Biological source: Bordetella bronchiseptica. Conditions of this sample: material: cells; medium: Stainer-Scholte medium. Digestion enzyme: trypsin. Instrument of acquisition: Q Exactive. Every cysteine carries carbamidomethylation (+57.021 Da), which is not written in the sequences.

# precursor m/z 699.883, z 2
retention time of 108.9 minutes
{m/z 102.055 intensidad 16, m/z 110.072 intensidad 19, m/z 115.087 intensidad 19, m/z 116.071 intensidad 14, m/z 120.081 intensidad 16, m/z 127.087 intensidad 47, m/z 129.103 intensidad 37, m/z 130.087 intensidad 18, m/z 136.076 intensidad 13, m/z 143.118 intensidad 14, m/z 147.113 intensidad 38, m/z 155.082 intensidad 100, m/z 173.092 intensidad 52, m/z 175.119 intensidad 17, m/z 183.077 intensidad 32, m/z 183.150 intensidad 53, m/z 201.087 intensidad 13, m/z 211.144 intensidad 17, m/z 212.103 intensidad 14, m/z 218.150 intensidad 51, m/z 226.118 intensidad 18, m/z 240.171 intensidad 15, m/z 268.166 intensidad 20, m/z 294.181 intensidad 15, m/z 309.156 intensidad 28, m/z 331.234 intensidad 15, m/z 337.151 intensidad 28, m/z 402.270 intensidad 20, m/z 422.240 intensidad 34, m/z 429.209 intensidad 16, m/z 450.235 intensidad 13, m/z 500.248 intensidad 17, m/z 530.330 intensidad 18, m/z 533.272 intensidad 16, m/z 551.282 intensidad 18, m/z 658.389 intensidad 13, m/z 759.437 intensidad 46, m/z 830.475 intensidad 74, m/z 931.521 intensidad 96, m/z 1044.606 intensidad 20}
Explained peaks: y1 +K at 147.113 | y2 +A at 218.150 | y3 +I at 331.234 | y4 +A at 402.270 | y5 +Q at 530.330 | y6 +Q at 658.389 | y7 +T at 759.437 | y8 +A at 830.475 | y9 +T at 931.521 | y10 +L at 1044.606 | b2 +EA at 201.087 | y1-18 at 129.103 | y1-17 at 130.087 | b2-18 at 183.077 | b4-18 at 337.151 | b5-18 at 450.235 | b6-18 at 551.282 | a1 at 102.055 | a2 at 173.092 | internal GP-28 at 127.087 | internal GP at 155.082 | internal PL-28 at 183.150 | internal PL at 211.144 | internal AGP at 226.118 | internal GPL at 268.166 | internal ATQQ at 429.209
Top hit: EAGPLTATQQAIAK (secure)
Calculated mass: 1397.7514 Da
Matched intensity: 78%
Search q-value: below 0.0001
From protein: Bacteriophage Mx8 p63 C-terminal domain-containing protein (BB2198, A0A0H3LMR3)
Neutral mass: 1397.751 Da